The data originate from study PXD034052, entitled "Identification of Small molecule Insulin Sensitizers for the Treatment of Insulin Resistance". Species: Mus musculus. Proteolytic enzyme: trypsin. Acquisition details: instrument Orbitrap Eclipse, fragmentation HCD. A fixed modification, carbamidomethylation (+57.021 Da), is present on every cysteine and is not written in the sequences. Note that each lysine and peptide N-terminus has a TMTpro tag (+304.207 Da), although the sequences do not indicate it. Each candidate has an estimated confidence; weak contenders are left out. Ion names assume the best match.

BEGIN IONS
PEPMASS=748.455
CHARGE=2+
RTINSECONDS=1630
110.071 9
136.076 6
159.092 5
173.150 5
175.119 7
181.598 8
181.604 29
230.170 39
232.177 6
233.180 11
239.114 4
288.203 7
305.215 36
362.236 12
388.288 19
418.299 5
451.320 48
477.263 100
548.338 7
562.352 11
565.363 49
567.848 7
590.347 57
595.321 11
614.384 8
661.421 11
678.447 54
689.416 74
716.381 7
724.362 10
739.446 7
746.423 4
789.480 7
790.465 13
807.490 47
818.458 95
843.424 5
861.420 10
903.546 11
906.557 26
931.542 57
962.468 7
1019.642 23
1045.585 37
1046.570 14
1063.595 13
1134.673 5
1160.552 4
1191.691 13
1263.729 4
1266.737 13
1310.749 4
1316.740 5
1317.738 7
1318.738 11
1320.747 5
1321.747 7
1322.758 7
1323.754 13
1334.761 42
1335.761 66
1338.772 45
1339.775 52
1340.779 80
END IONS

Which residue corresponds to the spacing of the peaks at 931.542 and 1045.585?
For a gap of 114.043, the match is asparagine (N), with residue mass 114.043.

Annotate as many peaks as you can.
477.263 b2, 818.458 b5, 689.416 b4, 931.542 b6, 590.347 b3, 678.447 y3, 565.363 y2, 451.320 y1, 807.490 y4, 1045.585 b7, 305.215 intact tag, 906.557 y5, 1019.642 y6, 790.465 y4-NH3, 362.236 b1, 661.421 y3-NH3, 562.352 a3, 903.546 a6, 739.446 parent-H2O++, 789.480 y4-H2O, 548.338 y2-NH3, 1134.673 y7

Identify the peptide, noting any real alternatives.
{"GDIVELNK": "confident"}

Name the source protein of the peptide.
Mutated in colorectal cancers (Mcc, E9PWI3), residues 205 to 212.

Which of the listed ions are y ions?
y1, y2, y3, y4, y5, y6 and y7.